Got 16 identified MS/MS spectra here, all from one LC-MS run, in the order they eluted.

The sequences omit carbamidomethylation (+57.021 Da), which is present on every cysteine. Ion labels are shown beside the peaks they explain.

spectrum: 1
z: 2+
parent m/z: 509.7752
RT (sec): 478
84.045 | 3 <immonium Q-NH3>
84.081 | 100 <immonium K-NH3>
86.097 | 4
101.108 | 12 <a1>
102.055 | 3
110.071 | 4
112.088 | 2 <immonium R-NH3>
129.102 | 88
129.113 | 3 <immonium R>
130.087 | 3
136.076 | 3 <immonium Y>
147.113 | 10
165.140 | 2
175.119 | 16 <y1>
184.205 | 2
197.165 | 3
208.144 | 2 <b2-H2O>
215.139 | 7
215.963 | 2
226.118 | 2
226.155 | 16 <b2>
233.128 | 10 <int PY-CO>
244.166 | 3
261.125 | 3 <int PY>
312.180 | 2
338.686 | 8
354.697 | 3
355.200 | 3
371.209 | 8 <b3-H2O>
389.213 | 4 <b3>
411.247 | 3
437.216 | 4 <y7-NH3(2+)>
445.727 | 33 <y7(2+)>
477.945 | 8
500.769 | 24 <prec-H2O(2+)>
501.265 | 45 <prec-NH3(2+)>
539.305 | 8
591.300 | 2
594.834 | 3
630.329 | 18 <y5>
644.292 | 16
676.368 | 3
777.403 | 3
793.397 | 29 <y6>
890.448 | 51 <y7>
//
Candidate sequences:
* KPYQNVNR, probability 95%
Formula: C44H71N15O13; Backbone bonds with an ion: 4 of 7

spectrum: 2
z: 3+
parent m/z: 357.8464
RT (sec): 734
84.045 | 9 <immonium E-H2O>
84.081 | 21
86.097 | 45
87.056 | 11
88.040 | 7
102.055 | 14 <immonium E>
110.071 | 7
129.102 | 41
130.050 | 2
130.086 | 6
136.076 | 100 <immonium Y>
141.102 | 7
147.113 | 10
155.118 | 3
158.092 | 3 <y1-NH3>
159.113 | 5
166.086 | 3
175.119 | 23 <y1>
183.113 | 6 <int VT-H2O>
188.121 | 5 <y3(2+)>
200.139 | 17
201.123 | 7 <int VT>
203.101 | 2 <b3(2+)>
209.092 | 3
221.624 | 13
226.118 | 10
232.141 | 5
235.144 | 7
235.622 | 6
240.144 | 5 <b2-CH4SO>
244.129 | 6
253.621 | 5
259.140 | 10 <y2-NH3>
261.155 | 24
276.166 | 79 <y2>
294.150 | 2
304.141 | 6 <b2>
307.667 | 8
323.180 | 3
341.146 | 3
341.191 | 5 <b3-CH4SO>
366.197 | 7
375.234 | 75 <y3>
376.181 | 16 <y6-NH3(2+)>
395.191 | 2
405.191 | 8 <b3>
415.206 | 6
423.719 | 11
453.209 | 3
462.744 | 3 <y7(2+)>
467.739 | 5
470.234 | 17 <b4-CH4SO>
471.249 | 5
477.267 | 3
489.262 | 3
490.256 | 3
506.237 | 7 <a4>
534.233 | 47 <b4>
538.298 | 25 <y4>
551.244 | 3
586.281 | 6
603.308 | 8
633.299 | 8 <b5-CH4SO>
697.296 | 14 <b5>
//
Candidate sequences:
* M[Oxidation]RTEYVTR, probability 99%
Formula: C44H74N14O15S; Backbone bonds with an ion: 7 of 7

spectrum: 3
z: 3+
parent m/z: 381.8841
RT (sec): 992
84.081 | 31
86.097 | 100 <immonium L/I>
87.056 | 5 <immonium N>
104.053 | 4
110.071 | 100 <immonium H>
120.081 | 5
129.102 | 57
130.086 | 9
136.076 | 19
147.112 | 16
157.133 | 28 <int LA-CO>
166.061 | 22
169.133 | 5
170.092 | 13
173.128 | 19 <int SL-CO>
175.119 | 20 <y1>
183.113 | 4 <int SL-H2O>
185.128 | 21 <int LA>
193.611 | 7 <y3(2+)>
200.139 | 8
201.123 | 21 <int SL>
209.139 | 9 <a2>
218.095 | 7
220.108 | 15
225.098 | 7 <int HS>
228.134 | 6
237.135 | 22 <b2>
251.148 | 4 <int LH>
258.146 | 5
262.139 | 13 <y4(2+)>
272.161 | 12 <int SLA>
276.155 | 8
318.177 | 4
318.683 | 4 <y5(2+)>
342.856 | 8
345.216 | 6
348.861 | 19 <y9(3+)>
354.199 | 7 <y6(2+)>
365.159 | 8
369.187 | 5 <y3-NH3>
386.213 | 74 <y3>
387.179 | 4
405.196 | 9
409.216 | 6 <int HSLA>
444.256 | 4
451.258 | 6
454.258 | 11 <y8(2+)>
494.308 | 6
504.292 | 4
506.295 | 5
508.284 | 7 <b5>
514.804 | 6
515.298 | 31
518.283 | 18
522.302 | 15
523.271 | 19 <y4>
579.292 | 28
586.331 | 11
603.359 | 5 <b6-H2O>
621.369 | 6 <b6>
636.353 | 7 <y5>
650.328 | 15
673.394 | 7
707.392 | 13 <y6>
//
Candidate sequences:
* VHSLALHPNR, probability 99%
Formula: C50H82N18O13; Backbone bonds with an ion: 7 of 9

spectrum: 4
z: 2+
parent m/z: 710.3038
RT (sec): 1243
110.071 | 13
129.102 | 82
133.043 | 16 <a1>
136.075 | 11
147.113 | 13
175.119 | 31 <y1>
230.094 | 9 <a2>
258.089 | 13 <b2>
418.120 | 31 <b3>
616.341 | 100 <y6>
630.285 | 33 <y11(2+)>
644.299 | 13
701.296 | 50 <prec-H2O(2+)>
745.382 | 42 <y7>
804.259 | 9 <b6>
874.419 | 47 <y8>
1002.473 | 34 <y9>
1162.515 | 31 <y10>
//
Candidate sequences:
* CPCQEEPSASVR, probability 99%
Formula: C55H90N18O22S2; Backbone bonds with an ion: 7 of 11

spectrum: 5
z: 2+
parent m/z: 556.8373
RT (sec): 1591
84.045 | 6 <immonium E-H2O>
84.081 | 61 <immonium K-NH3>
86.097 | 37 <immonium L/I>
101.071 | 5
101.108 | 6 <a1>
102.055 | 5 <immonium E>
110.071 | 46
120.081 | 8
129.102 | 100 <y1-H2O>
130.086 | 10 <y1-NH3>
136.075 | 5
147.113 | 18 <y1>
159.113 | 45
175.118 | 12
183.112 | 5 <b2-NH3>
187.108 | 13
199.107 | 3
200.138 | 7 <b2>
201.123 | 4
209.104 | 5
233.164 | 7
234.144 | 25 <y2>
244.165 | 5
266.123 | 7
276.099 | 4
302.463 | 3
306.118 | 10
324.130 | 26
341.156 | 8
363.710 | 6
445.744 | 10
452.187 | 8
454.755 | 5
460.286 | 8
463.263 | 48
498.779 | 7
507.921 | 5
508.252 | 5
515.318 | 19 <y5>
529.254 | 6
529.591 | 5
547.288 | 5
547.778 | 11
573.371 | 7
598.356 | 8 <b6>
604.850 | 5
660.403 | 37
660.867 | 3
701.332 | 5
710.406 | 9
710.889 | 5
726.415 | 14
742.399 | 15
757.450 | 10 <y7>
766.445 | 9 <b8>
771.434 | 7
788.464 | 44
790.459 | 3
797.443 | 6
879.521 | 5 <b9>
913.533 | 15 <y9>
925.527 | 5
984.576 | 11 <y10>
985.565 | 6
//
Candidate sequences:
* KAGVLEPAISK, probability 99%
Formula: C50H89N13O15; Backbone bonds with an ion: 7 of 10
Another precursor seems to contribute: DAHQSLLATR/2 at m/z 556.30, with y1 175.118, b3 324.130, b4 452.187, y4 460.286, y5 573.371, y6 660.403, y7 788.464

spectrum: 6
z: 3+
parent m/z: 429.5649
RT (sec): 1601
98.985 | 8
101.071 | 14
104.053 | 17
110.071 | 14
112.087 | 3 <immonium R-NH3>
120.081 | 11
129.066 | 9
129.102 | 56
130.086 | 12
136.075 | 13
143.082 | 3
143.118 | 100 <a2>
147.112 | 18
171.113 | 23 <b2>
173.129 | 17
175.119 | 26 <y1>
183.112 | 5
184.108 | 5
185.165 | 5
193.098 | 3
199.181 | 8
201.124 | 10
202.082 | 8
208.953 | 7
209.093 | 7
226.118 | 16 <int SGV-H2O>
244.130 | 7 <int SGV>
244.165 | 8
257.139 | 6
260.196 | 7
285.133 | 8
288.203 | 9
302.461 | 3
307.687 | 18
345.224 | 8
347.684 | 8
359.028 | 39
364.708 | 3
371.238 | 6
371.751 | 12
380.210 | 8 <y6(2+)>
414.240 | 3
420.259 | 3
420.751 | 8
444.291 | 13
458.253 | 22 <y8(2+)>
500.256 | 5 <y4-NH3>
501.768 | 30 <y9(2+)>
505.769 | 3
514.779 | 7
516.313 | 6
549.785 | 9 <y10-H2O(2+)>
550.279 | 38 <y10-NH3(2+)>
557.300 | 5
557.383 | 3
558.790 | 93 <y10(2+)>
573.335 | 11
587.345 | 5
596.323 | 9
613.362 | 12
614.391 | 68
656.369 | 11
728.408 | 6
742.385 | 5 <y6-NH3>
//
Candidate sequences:
* GLNSGVEIEGRR, probability 90%
Formula: C52H91N19O19; Backbone bonds with an ion: 5 of 11

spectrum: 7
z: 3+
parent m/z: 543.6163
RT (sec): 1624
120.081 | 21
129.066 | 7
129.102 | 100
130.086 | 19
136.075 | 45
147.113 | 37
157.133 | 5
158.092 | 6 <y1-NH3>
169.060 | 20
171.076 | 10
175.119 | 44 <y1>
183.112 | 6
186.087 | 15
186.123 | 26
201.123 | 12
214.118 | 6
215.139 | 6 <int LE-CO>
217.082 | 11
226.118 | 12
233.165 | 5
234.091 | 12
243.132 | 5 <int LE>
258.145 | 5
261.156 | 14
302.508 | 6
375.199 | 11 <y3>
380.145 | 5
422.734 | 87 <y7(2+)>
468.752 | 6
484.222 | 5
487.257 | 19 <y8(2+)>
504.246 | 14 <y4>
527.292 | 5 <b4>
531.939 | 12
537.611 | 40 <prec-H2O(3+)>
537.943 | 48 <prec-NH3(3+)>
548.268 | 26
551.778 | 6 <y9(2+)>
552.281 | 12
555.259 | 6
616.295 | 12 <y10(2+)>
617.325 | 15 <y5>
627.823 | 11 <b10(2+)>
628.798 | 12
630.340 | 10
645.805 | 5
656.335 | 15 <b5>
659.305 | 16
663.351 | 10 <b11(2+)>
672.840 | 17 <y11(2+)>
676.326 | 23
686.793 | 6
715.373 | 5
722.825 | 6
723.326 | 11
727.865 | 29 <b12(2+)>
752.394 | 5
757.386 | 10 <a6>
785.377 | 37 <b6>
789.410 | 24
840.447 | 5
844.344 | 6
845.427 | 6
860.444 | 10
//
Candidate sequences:
* QRLEEEARLEAER, probability 99%
Formula: C66H113N23O25; Backbone bonds with an ion: 10 of 12

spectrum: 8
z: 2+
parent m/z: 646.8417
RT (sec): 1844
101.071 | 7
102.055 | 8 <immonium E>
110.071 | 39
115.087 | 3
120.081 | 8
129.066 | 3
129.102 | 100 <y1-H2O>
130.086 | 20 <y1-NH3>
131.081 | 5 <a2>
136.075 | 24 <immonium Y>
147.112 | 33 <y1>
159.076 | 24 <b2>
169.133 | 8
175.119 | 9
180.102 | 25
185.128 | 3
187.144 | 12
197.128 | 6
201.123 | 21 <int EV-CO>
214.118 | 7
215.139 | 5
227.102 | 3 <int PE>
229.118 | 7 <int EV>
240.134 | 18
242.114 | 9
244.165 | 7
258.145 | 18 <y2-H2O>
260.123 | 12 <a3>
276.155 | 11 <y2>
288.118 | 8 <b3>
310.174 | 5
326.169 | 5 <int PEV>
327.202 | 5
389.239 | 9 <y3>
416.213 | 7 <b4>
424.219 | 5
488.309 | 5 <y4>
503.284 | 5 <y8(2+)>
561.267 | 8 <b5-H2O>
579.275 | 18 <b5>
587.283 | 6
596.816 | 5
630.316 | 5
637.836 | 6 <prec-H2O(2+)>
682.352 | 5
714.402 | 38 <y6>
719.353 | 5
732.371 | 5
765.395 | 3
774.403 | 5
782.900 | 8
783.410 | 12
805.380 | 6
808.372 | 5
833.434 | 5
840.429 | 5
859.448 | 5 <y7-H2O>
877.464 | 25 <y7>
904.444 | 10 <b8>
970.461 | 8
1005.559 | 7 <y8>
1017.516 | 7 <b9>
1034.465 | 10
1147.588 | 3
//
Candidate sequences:
* TGEKYPEVLEK, probability 99%
Formula: C58H93N13O20; Backbone bonds with an ion: 8 of 10

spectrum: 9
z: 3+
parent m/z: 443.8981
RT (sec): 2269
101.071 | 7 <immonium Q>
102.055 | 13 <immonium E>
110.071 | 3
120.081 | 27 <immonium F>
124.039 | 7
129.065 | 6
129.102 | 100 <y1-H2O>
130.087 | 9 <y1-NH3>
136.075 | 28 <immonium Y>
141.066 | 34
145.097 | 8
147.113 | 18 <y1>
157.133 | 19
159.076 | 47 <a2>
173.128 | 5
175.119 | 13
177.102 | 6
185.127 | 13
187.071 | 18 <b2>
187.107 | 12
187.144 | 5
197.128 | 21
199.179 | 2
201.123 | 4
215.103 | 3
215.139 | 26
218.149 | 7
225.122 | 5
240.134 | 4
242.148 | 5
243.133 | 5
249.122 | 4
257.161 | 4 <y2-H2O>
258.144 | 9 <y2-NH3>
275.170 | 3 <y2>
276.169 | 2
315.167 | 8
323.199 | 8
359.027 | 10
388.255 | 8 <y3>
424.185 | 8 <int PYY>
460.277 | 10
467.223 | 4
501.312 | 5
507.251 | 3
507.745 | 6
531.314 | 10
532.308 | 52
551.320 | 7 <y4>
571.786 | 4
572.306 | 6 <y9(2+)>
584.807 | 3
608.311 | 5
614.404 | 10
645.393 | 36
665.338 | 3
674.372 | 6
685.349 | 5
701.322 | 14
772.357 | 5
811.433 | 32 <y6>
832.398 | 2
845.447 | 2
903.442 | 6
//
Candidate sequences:
* GEGFKPYYIQK, probability 99%
Formula: C64H92N14O17; Backbone bonds with an ion: 6 of 10

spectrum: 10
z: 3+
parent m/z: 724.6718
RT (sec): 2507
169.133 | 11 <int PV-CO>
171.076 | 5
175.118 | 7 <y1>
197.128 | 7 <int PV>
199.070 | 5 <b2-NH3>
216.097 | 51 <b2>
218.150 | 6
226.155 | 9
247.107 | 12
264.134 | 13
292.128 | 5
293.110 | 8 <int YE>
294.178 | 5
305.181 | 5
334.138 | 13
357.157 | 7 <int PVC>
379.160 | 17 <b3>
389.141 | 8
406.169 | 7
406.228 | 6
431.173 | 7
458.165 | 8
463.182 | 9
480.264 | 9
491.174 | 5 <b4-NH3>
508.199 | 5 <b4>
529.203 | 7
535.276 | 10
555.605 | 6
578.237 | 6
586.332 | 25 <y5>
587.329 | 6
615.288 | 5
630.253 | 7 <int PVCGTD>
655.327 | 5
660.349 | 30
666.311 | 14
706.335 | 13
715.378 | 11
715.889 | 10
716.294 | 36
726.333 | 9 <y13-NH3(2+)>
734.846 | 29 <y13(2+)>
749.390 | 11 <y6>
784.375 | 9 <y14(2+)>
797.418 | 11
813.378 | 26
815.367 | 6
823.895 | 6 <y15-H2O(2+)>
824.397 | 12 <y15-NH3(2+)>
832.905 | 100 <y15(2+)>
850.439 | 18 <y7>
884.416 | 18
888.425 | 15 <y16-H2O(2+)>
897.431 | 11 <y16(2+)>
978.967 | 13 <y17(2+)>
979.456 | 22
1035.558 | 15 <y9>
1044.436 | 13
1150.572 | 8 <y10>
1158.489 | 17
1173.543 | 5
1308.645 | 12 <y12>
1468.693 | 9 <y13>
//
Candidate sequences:
* TNYEPVCGTDGKTYPNLSR, probability 99%
Formula: C92H142N26O33S; Backbone bonds with an ion: 12 of 18

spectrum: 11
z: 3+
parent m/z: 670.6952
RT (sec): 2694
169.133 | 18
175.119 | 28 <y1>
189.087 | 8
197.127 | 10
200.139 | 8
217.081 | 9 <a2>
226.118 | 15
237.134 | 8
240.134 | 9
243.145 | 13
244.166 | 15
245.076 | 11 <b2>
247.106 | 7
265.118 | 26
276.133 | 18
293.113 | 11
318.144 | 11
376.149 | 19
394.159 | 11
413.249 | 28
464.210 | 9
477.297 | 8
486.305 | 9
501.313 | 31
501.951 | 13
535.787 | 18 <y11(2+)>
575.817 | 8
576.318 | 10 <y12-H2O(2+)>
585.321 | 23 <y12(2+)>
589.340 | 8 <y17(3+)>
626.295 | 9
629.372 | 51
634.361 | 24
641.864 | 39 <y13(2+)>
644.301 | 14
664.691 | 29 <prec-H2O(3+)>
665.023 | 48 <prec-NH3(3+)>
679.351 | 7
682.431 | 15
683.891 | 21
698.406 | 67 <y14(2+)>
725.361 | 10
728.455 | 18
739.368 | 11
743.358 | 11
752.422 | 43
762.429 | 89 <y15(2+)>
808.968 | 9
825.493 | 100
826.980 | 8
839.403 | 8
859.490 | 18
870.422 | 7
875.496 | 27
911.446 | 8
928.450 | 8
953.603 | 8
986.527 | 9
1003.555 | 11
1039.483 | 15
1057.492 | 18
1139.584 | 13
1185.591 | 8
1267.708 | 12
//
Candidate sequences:
* DENKQLLVGAAIGTRPGDR, probability 90%
Formula: C84H144N28O29; Backbone bonds with an ion: 7 of 18

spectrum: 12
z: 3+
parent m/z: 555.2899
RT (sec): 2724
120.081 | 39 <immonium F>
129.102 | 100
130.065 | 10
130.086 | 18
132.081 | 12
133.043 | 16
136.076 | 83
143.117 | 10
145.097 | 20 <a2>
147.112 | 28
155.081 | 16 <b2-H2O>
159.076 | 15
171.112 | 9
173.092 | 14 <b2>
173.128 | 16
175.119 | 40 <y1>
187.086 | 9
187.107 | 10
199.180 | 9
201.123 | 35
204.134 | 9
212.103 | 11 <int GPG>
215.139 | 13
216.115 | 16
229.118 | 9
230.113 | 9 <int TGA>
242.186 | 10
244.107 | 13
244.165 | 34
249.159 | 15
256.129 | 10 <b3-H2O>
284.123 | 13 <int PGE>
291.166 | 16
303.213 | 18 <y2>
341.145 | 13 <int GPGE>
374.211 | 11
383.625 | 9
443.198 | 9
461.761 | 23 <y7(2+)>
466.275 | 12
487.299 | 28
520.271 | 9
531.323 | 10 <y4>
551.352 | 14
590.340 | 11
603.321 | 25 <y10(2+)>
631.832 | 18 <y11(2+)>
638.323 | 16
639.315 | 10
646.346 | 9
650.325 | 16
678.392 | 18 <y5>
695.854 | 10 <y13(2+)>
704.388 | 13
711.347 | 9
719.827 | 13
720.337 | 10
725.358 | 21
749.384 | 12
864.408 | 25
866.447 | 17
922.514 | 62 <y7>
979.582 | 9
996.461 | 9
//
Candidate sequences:
* ATTGAGPGEPFFVEKR, probability 90%
Formula: C75H114N20O23; Backbone bonds with an ion: 9 of 15

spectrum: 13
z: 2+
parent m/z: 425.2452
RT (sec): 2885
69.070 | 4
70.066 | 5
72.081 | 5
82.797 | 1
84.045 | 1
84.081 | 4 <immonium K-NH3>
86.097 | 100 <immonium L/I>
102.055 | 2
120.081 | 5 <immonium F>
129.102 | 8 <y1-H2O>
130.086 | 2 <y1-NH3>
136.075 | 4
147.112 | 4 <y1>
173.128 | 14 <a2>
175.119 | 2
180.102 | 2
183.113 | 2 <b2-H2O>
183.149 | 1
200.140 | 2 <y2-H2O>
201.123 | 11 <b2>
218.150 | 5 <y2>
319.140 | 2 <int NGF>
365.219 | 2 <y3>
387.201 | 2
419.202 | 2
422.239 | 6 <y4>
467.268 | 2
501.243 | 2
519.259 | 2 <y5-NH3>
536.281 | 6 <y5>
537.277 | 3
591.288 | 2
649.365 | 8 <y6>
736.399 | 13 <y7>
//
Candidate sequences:
* ISLNGFAK, probability 99%
Formula: C39H64N10O11; Backbone bonds with an ion: 7 of 7

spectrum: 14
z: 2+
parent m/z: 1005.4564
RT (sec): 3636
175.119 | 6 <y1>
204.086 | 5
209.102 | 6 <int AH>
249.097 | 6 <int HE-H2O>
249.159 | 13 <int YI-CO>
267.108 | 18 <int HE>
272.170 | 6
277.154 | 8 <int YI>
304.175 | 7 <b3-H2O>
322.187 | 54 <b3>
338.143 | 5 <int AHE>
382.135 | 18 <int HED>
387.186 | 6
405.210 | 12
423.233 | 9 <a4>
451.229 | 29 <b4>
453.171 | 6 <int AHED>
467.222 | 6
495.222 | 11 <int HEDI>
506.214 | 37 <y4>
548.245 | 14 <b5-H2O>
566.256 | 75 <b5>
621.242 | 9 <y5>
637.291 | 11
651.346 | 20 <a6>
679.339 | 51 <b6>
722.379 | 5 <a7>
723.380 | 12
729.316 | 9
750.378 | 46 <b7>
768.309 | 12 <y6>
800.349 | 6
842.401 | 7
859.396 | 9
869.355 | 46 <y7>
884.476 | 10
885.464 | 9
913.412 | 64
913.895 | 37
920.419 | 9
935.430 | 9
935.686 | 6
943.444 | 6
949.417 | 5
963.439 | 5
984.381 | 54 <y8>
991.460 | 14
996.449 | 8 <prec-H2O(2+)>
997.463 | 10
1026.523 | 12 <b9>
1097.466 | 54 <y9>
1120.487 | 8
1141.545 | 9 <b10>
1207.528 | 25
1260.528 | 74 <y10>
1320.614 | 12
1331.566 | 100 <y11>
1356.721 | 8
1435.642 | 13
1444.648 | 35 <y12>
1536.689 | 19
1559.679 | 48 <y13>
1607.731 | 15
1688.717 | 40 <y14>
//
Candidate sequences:
* LAHEDIAYIDTFDCNGR, probability 99%
Formula: C86H128N24O30S; Backbone bonds with an ion: 12 of 16

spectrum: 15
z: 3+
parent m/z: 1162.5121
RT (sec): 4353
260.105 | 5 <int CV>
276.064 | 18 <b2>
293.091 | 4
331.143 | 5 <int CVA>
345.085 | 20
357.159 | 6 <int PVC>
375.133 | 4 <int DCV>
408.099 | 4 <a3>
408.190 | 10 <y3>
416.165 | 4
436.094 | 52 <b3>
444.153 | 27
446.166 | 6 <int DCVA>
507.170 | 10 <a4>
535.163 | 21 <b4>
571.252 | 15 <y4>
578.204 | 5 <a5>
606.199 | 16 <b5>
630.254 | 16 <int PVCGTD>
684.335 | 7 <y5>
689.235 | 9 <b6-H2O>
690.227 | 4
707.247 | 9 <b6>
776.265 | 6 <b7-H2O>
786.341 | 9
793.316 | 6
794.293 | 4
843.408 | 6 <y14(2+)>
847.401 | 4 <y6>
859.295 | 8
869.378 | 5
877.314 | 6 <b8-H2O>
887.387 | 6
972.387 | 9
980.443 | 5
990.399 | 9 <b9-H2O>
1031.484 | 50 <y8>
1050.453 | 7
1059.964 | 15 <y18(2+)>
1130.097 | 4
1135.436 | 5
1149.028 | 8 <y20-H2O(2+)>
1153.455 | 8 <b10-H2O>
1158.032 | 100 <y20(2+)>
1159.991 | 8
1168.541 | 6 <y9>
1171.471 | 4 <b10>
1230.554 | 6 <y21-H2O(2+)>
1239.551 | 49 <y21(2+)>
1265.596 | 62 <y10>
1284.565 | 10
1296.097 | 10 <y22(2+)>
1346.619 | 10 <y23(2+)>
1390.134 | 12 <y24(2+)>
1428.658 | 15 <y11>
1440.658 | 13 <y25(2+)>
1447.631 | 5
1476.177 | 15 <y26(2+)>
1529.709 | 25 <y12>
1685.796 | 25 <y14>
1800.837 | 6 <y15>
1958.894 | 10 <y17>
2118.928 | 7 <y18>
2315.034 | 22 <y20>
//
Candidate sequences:
* CDCVATSTLYPVCGTDGVTYPHPSYIYCTK, probability 99%
Formula: C151H225N37O50S4; Backbone bonds with an ion: 22 of 29

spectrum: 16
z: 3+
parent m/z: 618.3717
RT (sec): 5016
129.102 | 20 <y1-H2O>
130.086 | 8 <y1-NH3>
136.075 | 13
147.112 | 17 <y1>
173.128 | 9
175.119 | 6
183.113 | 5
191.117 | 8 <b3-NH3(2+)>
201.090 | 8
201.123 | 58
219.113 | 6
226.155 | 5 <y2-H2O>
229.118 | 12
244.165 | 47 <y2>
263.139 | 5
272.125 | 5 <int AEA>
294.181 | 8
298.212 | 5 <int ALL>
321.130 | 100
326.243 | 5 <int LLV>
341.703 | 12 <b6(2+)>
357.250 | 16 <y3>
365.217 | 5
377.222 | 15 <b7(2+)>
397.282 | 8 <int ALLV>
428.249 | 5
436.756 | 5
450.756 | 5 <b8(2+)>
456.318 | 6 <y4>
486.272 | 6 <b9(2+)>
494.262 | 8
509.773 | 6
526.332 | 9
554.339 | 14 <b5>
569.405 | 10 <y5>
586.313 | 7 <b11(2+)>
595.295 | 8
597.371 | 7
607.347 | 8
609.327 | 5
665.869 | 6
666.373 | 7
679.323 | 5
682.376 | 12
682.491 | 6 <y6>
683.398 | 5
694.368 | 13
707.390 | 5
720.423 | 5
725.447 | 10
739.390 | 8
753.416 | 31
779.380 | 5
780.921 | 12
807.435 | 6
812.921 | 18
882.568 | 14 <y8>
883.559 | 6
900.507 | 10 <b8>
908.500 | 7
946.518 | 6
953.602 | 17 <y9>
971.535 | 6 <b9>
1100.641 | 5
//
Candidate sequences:
* QRLGVQAFAEALLVIPK, probability 99%
Formula: C86H145N23O22; Backbone bonds with an ion: 11 of 16
Another precursor seems to contribute: DLFM[Oxidation]LRDPELIEAFK/3 at m/z 618.32, with b2 229.118, y2 294.181, y3 365.217, y4 494.262, y5 607.347, y6 720.423, y8 946.518

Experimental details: Derived from Nasonia vitripennis. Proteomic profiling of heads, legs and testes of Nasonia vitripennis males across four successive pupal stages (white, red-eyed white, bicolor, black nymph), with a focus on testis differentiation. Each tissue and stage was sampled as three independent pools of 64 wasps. Enzyme used for proteolysis: trypsin. The mass spectrometer used for acquisition was Q Exactive HF.